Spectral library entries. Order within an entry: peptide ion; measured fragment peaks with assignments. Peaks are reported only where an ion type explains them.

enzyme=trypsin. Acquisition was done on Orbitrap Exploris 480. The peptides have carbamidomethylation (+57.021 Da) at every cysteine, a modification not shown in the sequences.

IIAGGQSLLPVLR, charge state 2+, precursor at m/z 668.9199
```
157.132: 11 "int(IA-28)";
158.092: 5 "y1-17";
169.132: 5 "int(PV-28)";
173.127: 11 "int(SL-28)";
175.118: 33 "y1";
185.128: 12 "int(IA)";
185.164: 15 "int(VL-28)";
186.087: 7 "int(GQ)";
197.127: 5 "int(PV)";
199.179: 86 "a2";
201.121: 11 "int(SL)";
213.159: 8 "int(VL)";
227.173: 37 "b2";
242.147: 8 "int(IAG)";
288.201: 5 "y2";
314.142: 5 "int(AGGQ)";
467.297: 4 "y4-17";
484.321: 38 "y4";
597.403: 17 "y5";
710.490: 15 "y6";
797.518: 35 "y7";
925.578: 10 "y8";
982.592: 11 "y9";
1039.611: 38 "y10";
1110.652: 100 "y11"
```
Certainty: secure, 99%

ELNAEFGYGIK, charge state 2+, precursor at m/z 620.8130
```
120.081: 100 "Imm-F";
129.102: 74 "y1-18";
130.087: 24 "y1-17";
136.076: 92 "Imm-Y";
147.113: 41 "y1";
215.139: 90 "a2";
225.124: 21 "b2-18";
243.135: 16 "b2";
317.219: 24 "y3";
339.166: 40 "b3-18";
537.303: 29 "y5";
684.374: 50 "y6";
795.412: 11 "y7-18";
813.412: 31 "y7";
884.457: 22 "y8";
998.495: 36 "y9"
```
Certainty: secure, 99%

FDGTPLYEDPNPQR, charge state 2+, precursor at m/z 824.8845
```
120.080: 45 "Imm-F";
136.074: 16 "Imm-Y";
175.118: 30 "y1";
183.148: 23 "int(PL-28)";
211.143: 23 "int(PL)";
263.101: 25 "b2";
320.121: 24 "b3";
503.246: 13 "int(PLYE)";
611.320: 100 "y5";
618.274: 20 "int(PLYED)";
855.385: 24 "y7";
1018.455: 45 "y8";
1131.524: 15 "y9";
1132.534: 17 "y9 M+1";
1228.582: 64 "y10"
```
Certainty: secure, 99%